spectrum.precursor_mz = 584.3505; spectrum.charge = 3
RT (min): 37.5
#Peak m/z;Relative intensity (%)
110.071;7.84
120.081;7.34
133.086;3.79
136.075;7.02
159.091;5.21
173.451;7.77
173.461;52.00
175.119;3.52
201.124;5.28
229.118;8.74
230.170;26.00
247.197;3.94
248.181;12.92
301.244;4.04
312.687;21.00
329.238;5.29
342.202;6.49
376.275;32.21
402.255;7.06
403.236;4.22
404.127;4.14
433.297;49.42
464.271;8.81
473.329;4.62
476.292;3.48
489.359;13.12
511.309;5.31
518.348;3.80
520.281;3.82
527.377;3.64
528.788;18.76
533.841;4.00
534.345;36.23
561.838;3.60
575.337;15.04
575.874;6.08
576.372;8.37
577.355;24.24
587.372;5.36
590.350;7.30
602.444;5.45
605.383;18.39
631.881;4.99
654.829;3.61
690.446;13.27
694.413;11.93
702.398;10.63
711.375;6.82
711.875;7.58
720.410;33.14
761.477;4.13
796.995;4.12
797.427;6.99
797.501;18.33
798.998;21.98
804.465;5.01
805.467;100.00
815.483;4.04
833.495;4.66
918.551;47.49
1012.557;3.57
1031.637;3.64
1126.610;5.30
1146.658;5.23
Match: (+229.16)-SFLLDLLN(+0.98)ATGK(+229.16) - 99%
Modifications: a TMT 6/10/11-plex tag on the N-terminus, deamidation on N8 and a TMT 6/10/11-plex tag on K12 | Formula: C75[13C]8H137N15[15N]2O23 | Mass error: +0.8 ppm | Matched intensity: 56% | Cleavages seen: 10 of 11 | Species: Homo sapiens | Neutral mass: 1750.030 Da | Residues the ladder does not order: S1-F2
Interpreted peaks: y1 +K(+229.16) = 376.275, y2 +G = 433.297, y3 +T = 534.345, y4 +A = 605.383, y5 +N(+0.98) = 720.410, y6 +L = 833.495, b2 +(+229.16)-SF = 464.271, b3 +L = 577.355, b4 +L = 690.446, b5 +D = 805.467, b6 +L = 918.551, b7 +L = 1031.637, b8 +N(+0.98) = 1146.658, y4-H2O = 587.372, y5-H2O = 702.398, y6-H2O = 815.483, LD-CO internal = 201.124, LD internal = 229.118, LLD internal = 342.202, imm(F) = 120.081, tag ion = 230.170

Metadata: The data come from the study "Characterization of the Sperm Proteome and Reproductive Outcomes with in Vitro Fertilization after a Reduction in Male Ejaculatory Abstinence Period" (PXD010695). Sample from Homo sapiens. Sample conditions: material: sperm from semen; clinical group: normal. Proteins were subjected to digestion with trypsin. MS2 spectra: HCD, acquired on Orbitrap Fusion.